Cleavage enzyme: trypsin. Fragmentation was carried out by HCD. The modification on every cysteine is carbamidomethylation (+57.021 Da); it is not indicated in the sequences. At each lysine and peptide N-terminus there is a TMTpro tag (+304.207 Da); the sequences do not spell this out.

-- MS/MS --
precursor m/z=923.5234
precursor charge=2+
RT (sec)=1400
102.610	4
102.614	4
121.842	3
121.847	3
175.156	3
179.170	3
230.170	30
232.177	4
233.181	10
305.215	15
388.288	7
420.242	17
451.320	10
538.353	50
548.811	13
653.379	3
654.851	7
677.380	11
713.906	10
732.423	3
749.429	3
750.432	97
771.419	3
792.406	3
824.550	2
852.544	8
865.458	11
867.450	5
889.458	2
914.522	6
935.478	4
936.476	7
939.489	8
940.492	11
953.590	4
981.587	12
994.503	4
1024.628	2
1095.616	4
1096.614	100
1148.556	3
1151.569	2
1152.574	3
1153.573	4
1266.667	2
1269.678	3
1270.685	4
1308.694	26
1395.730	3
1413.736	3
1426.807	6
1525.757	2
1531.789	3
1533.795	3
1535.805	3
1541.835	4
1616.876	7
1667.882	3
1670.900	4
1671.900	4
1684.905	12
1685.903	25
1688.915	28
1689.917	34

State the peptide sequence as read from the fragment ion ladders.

The 2+ precursor at m/z 923.5234 corresponds to a neutral mass of 1845.032 Da.

y series, read from the C-terminus, beginning at water plus a proton (19.018):
y1 451.320: +432.302 = K(+304.21)
y2 538.353: +87.033 = S
y3 653.379: +115.026 = D
y4 750.432: +97.053 = P
y5 865.458: +115.026 = D
y6 994.503: +129.045 = E
y7 1426.807: +432.304 = K(+304.21)
From the final y ion to the whole peptide (MH+): 419.23 = D with the terminal +304.21

Reading the b ions from the N-terminus, with a proton (1.007) as the start:
b1 420.242: +419.235 = D with the terminal +304.21
b2 852.544: +432.302 = K(+304.21)
b3 981.587: +129.043 = E
b4 1096.614: +115.027 = D
b6 1308.694: +212.080 = a gap that could be D + P
b7 1395.730: +87.036 = S
From the end of the b ladder to the whole peptide (MH+, less water): 432.30 = K(+304.21)

It matches DKEDPDSK, which is 1845.030 Da by calculation.

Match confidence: 99%
Annotated peaks: y1 +K = 451.32; y2 +S = 538.35; y3 +D = 653.38; y4 +P = 750.43; y5 +D = 865.46; y6 +E = 994.50; y7 +K = 1426.81; y7 2+ = 713.91; b1 +D = 420.24; b2 +K = 852.54; b3 +E = 981.59; b4 +D = 1096.61; b4 2+ = 548.81; b6 +PD = 1308.69; b6 2+ = 654.85; b7 +S = 1395.73; y4-H2O = 732.42; a2 = 824.55; a3 = 953.59; precursor-H2O 2+ = 914.52; int(KED) = 677.38; intact tag = 305.22